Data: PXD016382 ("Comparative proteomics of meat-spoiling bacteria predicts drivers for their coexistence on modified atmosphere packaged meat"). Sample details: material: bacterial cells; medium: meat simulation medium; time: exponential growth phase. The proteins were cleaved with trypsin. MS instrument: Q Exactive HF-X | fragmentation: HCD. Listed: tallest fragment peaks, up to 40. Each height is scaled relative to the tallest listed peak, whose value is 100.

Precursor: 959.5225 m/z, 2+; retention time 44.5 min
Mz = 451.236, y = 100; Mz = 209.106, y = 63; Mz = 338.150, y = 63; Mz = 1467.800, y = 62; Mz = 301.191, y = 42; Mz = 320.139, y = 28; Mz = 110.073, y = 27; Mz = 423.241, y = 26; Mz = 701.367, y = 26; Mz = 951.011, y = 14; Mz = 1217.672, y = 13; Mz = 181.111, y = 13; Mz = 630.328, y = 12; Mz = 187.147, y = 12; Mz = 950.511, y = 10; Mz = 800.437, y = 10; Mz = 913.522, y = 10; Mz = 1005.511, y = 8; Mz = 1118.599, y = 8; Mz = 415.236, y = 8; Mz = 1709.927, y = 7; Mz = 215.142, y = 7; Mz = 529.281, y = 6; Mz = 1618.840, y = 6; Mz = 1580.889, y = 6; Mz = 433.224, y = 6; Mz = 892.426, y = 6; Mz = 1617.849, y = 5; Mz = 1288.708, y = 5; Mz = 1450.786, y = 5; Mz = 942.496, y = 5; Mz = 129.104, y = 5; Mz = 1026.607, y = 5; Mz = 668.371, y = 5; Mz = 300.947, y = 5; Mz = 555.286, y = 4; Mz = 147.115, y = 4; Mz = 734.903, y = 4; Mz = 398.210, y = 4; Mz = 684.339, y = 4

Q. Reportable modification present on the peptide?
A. No modifications to list.

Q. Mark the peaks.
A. [(147.12, "y(1)"), (301.19, "y(3)"), (415.24, "y(4)"), (529.28, "y(5)"), (630.33, "y(6)"), (701.37, "y(7)"), (800.44, "y(8)"), (913.52, "y(9)"), (1026.61, "y(10)"), (1467.80, "y(14)"), (1580.89, "y(15)"), (1709.93, "y(16)"), (209.11, "b(2)"), (338.15, "b(3)"), (451.24, "b(4)"), (892.43, "b(8)"), (1005.51, "b(9)"), (1118.60, "b(10)"), (1217.67, "b(11)"), (1288.71, "b(12)"), (1617.85, "b(15)"), (129.10, "y(1)-H2O"), (398.21, "y(4)-NH3"), (684.34, "y(7)-NH3"), (320.14, "b(3)-H2O"), (433.22, "b(4)-H2O"), (181.11, "a(2)"), (423.24, "a(4)"), (950.51, "p-H2O 2+"), (951.01, "p-NH3 2+"), (555.29, "PTNEI internal"), (668.37, "PTNEIL internal"), (110.07, "immonium H"), (1618.84, "b(15) isotope")]

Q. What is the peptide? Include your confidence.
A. HAEIPTNEILVATNNPGK (99%)

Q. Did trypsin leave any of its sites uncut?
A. It has none.

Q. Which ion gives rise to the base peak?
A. That peak, m/z 451.236, is b(4): the first 4 residues (HAEI), charge 1+.

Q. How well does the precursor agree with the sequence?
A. The calculated m/z is 959.5051, so the error is +18.2 ppm.

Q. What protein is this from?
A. Multifunctional fusion protein (rph, A0AAW9JSX9, Carnobacterium maltaromaticum), residues 247 to 264.